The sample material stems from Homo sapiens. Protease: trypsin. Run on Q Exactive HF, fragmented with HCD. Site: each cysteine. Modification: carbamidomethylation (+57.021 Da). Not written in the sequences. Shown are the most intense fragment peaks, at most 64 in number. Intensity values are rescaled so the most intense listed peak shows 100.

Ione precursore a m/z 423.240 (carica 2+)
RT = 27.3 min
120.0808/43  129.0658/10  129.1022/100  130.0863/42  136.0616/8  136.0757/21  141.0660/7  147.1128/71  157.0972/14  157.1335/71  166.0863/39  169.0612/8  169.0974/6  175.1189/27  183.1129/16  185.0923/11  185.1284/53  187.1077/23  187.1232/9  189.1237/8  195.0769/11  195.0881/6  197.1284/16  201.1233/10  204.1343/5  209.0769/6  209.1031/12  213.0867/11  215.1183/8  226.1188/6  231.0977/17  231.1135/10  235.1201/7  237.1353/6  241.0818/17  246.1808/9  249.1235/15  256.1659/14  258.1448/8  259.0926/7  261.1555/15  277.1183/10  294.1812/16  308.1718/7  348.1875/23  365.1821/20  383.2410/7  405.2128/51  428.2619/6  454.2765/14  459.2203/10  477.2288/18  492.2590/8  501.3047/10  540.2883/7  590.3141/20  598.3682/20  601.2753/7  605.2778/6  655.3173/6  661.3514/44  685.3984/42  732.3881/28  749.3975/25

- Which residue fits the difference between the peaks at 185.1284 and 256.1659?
  The step is 71.0375; alanine (A) has residue mass 71.0371 and matches it.

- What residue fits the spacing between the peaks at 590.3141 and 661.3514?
  The gap is 71.0373, which matches alanine (A), residue mass 71.0371.

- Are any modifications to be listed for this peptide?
  No.

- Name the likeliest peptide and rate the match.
  LAALESNK (firm)

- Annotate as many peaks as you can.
  129.1022 [y1-H2O] | 130.0863 [y1-NH3] | 147.1128 [y1] | 157.1335 [a2] | 185.1284 [b2] | 256.1659 [b3] | 261.1555 [y2] | 348.1875 [y3] | 459.2203 [y4-H2O] | 477.2288 [y4] | 590.3141 [y5] | 661.3514 [y6] | 732.3881 [y7]

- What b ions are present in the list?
  b2 and b3.

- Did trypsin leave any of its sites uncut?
  No missed cleavages.

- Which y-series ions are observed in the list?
  y1, y2, y3, y4, y5, y6 and y7.